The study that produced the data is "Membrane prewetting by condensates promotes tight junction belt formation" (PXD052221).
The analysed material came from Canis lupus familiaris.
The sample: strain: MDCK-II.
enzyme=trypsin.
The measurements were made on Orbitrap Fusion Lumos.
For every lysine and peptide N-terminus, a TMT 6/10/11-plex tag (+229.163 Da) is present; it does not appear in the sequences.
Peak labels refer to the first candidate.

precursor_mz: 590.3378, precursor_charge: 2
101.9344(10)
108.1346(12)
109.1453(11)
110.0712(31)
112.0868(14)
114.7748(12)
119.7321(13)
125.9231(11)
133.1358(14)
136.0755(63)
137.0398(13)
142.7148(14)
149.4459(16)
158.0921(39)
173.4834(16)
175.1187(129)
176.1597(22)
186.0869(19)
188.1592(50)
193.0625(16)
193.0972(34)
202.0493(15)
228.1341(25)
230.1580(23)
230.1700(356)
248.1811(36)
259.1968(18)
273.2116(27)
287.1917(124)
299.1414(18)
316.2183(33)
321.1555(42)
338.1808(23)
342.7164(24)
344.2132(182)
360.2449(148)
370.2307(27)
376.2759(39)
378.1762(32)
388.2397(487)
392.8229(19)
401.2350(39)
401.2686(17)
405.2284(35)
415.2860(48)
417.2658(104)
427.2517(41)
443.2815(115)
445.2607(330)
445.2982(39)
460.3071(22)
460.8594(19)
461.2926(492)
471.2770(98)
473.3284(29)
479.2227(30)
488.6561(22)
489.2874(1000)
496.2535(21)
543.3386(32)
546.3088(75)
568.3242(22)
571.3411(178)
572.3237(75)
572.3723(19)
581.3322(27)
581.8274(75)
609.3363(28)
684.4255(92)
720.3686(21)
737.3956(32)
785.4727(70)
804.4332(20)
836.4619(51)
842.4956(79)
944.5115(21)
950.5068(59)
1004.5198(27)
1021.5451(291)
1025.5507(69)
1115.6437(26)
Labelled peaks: 175.1187 y1; 338.1808 y2; 496.2535 y4; 609.3363 y5; 737.3956 y6; 836.4619 y7; 344.2132 b1; 443.2815 b2; 571.3411 b3; 684.4255 b4; 785.4727 b5; 842.4956 b6; 158.0921 y1-NH3; 321.1555 y2-NH3; 378.1762 y3-NH3; 479.2227 y4-NH3; 720.3686 y6-NH3; 316.2183 a1; 415.2860 a2; 581.3322 precursor-H2O^2+; 581.8274 precursor-NH3^2+; 112.0868 immonium R-NH3; 136.0755 immonium Y; 230.1700 cleaved tag
Interpretation: NVQLTGYR 0.99
Chemical formula: C49[13C]4H87N14[15N]O15
Error: -0.0 ppm
Share of listed intensity explained: 29%
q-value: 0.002
Neutral mass: 1178.661 Da
Cleavage: one end was not made by the enzyme
Order not fixed by the main ion series: none